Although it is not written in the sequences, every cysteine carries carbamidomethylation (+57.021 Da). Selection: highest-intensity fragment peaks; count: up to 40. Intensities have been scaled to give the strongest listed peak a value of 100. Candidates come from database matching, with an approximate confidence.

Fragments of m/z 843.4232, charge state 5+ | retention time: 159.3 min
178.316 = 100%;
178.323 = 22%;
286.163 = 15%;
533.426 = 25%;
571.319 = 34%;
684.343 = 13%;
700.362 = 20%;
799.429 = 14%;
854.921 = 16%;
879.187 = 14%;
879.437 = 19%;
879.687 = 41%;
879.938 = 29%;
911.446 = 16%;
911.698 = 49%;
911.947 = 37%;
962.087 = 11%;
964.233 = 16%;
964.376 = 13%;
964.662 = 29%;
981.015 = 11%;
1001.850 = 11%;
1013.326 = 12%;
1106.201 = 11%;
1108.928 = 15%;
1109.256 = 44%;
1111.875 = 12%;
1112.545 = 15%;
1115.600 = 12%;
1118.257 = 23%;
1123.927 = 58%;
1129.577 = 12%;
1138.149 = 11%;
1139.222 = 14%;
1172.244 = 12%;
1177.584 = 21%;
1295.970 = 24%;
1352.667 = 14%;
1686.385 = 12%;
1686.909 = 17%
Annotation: [(571.32, "y5"), (286.16, "y5^2+"), (700.36, "y6"), (799.43, "y7"), (1295.97, "y36^3+"), (684.34, "z6"), (1177.58, "c33^3+"), (1352.67, "c38^3+")]
Leading candidate: LVDVAQDLVVTEIDCGTEHGLLMTPHIEGGDVVEPLGER
Est. probability: 60%
Observed mass: 4212.080 Da

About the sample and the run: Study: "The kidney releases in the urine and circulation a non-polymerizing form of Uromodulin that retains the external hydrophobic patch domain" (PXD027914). Proteins were subjected to digestion with trypsin. The spectra were recorded with EThcD fragmentation.